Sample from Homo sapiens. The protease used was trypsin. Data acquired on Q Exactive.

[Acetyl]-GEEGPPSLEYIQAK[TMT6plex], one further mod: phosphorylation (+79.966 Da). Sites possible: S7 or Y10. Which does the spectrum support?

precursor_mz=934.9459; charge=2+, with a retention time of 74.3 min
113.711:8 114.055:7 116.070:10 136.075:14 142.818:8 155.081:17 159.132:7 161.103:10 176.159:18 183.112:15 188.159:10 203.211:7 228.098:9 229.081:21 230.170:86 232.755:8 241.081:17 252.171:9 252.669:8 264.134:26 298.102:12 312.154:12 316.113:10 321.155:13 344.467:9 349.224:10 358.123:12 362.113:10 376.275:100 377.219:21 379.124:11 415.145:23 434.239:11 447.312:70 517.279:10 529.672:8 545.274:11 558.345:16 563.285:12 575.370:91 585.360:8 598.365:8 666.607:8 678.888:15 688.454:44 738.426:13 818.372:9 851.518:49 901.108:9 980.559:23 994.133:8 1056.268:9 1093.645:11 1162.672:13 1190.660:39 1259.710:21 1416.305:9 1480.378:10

It sits on S7: [Acetyl]-GEEGPPS[Phospho]LEYIQAK[TMT6plex]. y5 at 851.518, y6 at 980.559 and y7 at 1093.645 can be matched with the modification on S7, but not with it on Y10.

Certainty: very high, 99%
Peak labels: 376.28: y1 | 447.31: y2 | 575.37: y3 | 688.45: y4 | 851.52: y5 | 980.56: y6 | 1093.65: y7 | 229.08: b2 | 358.12: b3 | 415.15: b4 | 558.35: y3-NH3 | 1162.67: y8-H3PO4 | 1259.71: y9-H3PO4 | 678.89: y10-H3PO4(2+) | 155.08: int. GP | 298.10: int. EEG-H2O | 316.11: int. EEG | 362.11: int. PPS[Phospho] | 136.08: imm. Y | 230.17: intact tag